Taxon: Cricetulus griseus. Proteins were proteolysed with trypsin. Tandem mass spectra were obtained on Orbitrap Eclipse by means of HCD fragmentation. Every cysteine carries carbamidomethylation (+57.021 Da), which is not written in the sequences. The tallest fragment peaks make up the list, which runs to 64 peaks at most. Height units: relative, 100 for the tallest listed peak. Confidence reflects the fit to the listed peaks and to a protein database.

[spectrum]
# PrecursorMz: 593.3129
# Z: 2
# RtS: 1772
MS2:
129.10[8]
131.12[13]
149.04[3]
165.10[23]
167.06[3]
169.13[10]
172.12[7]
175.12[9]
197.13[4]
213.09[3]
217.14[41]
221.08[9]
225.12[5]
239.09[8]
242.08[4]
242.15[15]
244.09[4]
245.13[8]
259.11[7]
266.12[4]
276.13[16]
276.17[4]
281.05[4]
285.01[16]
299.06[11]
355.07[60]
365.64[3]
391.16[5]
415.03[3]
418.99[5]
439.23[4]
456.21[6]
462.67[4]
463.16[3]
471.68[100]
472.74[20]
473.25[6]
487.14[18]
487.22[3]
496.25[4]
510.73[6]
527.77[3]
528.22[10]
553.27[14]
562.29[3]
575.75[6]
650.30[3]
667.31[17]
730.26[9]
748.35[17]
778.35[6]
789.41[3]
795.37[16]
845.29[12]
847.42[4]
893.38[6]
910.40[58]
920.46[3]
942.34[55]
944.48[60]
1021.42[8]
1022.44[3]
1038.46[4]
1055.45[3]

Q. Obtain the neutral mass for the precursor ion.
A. 1184.611 Da, i.e. (m/z − 1.00728) × 2.

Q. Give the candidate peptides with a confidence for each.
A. LQPVSEQQTR, firm, 99%

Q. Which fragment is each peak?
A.
- 175.12: y1
- 225.12: b2-NH3
- 242.15: b2
- 276.17: y2
- 472.74: y8(2+)
- 527.77: y9-H2O(2+)
- 748.35: y6
- 847.42: y7
- 944.48: y8
Looks chimeric with: FQDQNGGYTR (2+, m/z 593.26): b2 276.13, b3 391.16, y3 439.23, y4 496.25, y5 553.27, y6 667.31, y7 795.37, y8 910.40, y9 1038.46